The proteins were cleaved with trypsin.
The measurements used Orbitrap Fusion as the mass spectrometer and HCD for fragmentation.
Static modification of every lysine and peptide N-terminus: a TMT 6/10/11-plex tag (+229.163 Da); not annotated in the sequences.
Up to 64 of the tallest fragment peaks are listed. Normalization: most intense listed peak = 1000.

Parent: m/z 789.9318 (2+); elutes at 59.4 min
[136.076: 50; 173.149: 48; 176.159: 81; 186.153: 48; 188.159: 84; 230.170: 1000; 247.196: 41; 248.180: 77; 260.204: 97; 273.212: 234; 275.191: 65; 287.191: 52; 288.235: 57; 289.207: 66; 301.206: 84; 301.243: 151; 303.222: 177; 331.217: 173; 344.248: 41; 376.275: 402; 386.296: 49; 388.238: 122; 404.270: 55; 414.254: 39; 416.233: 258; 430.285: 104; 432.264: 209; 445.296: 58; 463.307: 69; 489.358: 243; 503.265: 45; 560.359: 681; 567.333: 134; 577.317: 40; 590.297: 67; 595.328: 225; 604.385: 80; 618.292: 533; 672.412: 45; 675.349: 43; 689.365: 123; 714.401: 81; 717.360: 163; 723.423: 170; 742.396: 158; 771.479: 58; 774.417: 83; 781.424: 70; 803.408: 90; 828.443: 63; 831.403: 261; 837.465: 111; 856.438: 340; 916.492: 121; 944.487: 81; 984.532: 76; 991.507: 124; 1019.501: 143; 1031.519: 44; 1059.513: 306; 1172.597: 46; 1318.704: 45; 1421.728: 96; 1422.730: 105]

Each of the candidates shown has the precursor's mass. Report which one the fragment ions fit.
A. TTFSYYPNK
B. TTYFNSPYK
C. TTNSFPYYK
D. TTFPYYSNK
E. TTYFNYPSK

E: TTYFNYPSK. Number of matched b and y ions: 3 for A, 9 for B, 3 for C, 3 for D and 12 for E.

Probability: 99%
Annotation: 376.275 y1, 463.307 y2, 560.359 y3, 723.423 y4, 837.465 y5, 984.532 y6, 331.217 b1, 432.264 b2, 595.328 b3, 742.396 b4, 856.438 b5, 1019.501 b6, 445.296 y2-H2O, 414.254 b2-H2O, 577.317 b3-H2O, 303.222 a1, 404.270 a2, 567.333 a3, 714.401 a4, 828.443 a5, 991.507 a6, 781.424 precursor-NH3²⁺, 136.076 imm Y, 230.170 cleaved tag